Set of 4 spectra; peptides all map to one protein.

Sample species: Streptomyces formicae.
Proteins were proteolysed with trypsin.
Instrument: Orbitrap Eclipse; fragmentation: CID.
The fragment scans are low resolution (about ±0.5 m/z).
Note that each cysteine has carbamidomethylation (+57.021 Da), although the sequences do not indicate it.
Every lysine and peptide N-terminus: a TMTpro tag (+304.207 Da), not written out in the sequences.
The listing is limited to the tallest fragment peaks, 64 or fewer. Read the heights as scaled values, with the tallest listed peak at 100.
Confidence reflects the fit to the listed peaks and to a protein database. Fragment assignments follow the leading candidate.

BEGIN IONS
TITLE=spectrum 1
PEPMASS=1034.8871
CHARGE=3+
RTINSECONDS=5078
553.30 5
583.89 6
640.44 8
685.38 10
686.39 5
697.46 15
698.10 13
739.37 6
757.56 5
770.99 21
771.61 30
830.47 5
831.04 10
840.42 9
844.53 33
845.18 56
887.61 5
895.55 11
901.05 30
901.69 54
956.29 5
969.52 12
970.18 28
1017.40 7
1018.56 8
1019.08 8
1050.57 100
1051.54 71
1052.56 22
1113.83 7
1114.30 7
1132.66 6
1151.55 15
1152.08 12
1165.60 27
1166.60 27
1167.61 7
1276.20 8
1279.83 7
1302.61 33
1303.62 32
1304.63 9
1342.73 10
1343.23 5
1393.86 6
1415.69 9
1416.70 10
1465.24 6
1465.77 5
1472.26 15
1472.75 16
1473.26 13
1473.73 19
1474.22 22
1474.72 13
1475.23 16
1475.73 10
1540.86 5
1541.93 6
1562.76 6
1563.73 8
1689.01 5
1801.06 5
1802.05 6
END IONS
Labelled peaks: [(553.30, "y4"), (739.37, "y6"), (840.42, "y7"), (1050.57, "y9"), (1165.60, "y10"), (1302.61, "y11"), (1415.69, "y12"), (1562.76, "y13"), (1166.60, "b5"), (1279.83, "b6"), (640.44, "b6²⁺"), (1393.86, "b7"), (697.46, "b7²⁺"), (1540.86, "b8"), (770.99, "b8²⁺"), (844.53, "b9²⁺"), (1801.06, "b10"), (901.05, "b10²⁺"), (685.38, "b12³⁺"), (1465.24, "b20²⁺"), (1018.56, "b12-NH3²⁺ or b12-H2O²⁺"), (1051.54, "y9+i"), (1167.61, "b5+i"), (1303.62, "y11+i"), (1541.93, "b8+i"), (1802.05, "b10+i")]
Candidate: DKTVNINFFIHDPITGEQYSR
Chance of being right: 0.99
Runners-up: none

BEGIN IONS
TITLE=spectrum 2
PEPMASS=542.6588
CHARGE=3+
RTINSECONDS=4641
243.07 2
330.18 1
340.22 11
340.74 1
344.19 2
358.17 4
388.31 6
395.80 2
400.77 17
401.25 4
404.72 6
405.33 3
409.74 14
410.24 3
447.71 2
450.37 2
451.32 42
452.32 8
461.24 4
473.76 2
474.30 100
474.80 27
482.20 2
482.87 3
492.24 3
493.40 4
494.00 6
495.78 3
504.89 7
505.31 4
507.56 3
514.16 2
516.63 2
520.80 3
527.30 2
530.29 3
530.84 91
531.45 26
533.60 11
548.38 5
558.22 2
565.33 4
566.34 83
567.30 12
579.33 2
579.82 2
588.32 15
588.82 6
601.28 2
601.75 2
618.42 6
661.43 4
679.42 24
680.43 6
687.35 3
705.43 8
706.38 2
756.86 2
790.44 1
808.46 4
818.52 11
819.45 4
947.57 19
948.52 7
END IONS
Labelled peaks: [(451.32, "y1"), (566.34, "y2"), (679.42, "y3"), (340.22, "y3²⁺"), (808.46, "y4"), (404.72, "y4²⁺"), (504.89, "y6²⁺"), (505.31, "b2"), (618.42, "b3"), (705.43, "b4"), (818.52, "b5"), (409.74, "b5²⁺"), (947.57, "b6"), (474.30, "b6²⁺"), (530.84, "b7²⁺"), (588.32, "b8²⁺"), (548.38, "y2-H2O"), (661.43, "y3-H2O"), (400.77, "b5-H2O²⁺"), (567.30, "y2+i"), (680.43, "y3+i"), (706.38, "b4+i"), (819.45, "b5+i"), (948.52, "b6+i")]
Candidate: AEISLELDK
Chance of being right: 0.99
Runners-up: none

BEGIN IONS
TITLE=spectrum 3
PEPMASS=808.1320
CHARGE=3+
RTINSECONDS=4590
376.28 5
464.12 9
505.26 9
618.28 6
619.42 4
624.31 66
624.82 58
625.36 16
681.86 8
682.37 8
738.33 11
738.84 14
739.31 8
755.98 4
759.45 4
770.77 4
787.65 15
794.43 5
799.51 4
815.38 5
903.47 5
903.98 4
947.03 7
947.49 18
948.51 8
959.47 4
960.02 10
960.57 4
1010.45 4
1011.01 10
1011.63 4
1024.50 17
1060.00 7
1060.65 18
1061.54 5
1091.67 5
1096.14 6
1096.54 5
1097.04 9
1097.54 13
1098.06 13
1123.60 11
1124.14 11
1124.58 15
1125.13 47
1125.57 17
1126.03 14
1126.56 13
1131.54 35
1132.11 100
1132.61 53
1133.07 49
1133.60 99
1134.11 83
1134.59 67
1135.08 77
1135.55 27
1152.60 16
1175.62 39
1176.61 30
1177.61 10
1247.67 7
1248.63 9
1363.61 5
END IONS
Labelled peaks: [(815.38, "y7"), (1247.67, "y8"), (624.31, "y8²⁺"), (681.86, "y9²⁺"), (738.84, "y10²⁺"), (960.02, "y14²⁺"), (1024.50, "y15²⁺"), (376.28, "b1"), (505.26, "b2"), (618.28, "b3"), (947.49, "b6"), (1060.65, "b7"), (1175.62, "b8"), (1011.01, "b13²⁺"), (1060.00, "b14²⁺"), (1125.13, "b15²⁺"), (948.51, "b6+i"), (1061.54, "b7+i"), (1176.61, "b8+i")]
Candidate: AEISLELDKNGLQVER
Chance of being right: 0.99
Runners-up: none

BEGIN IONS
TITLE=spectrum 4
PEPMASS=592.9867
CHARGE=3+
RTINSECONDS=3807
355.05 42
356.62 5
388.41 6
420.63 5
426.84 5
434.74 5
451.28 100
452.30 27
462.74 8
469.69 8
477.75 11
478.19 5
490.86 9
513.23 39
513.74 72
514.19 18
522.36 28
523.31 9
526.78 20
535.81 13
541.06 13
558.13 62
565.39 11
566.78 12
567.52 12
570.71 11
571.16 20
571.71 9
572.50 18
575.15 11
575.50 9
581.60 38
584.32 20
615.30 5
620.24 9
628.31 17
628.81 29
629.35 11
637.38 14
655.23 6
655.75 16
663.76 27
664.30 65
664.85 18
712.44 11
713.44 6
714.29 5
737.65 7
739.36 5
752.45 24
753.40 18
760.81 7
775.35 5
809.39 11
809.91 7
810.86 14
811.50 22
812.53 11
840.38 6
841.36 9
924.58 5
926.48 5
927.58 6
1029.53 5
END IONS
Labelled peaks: [(451.28, "y1"), (522.36, "y2"), (637.38, "y3"), (752.45, "y4"), (565.39, "b2"), (712.44, "b3"), (840.38, "b4"), (477.75, "b5²⁺"), (513.74, "b6²⁺"), (570.71, "b7²⁺"), (628.31, "b8²⁺"), (664.30, "b9²⁺"), (523.31, "y2+i"), (713.44, "b3+i")]
Candidate: M(ox)LFQNADDAK
Chance of being right: 0.99
Runners-up: none

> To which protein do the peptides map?
Glutamine synthetase (KY5_2186, A0A291Q6Z0).

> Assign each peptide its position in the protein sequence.
MLFQNADDAK (1-10), DKTVNINFFIHDPITGEQYSR (83-103), AEISLELDK (192-200), AEISLELDKNGLQVER (192-207).

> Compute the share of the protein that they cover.
47/470 residues (10%).